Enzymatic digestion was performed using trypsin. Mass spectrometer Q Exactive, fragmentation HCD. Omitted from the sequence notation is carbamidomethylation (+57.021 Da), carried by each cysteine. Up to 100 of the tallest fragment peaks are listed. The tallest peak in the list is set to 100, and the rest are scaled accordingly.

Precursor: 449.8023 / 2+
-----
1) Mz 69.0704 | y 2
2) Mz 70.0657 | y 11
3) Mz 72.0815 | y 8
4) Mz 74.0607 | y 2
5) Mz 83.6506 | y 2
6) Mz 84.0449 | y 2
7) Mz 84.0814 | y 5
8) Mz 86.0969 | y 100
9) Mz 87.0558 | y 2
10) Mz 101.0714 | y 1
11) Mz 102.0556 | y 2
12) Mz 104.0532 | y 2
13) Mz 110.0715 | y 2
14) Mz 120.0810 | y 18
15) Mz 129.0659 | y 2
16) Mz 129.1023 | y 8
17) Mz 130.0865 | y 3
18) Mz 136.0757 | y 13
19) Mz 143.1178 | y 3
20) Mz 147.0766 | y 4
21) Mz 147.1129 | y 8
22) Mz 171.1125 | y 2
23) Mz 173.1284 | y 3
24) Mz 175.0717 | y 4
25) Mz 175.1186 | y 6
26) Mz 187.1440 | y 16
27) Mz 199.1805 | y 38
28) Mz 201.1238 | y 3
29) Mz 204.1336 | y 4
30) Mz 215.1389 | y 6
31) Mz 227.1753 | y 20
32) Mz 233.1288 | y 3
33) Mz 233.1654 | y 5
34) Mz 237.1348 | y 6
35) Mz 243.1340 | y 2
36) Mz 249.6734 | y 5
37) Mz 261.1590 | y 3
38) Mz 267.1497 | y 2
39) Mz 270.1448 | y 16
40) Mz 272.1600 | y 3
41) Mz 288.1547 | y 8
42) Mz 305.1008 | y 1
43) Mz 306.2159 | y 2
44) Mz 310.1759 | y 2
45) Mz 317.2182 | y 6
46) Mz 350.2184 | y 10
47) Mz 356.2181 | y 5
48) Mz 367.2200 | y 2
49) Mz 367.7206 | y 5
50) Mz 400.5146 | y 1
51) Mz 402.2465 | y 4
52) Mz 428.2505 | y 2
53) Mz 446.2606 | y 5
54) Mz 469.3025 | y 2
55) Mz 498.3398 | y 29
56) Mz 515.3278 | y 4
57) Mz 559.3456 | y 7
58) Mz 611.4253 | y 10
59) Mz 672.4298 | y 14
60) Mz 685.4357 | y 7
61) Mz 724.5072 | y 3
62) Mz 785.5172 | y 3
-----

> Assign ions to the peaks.
E-H2O immonium (84.04); K-NH3 immonium (84.08); L/I immonium (86.10); E immonium (102.06); y1-H2O (129.10); y1-NH3 (130.09); internal LG-CO (143.12); y1 (147.11); internal LG (171.11); a2 (199.18); y2 (204.13); internal IE-CO (215.14); b2 (227.18); internal IE (243.13); y3 (317.22); internal IIE (356.22); y4-H2O (428.25); y4 (446.26); internal LIIE (469.30); y5 (559.35); y6 (672.43); y7 (785.52)

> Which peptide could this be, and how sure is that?
ILIIELGK (confidence 99%)
Probably co-isolated: SSILPLLR (2+, m/z 449.79): b2 (175.07); y1 (175.12); b3 (288.15); y4 (498.34); y5 (611.43); y6 (724.51)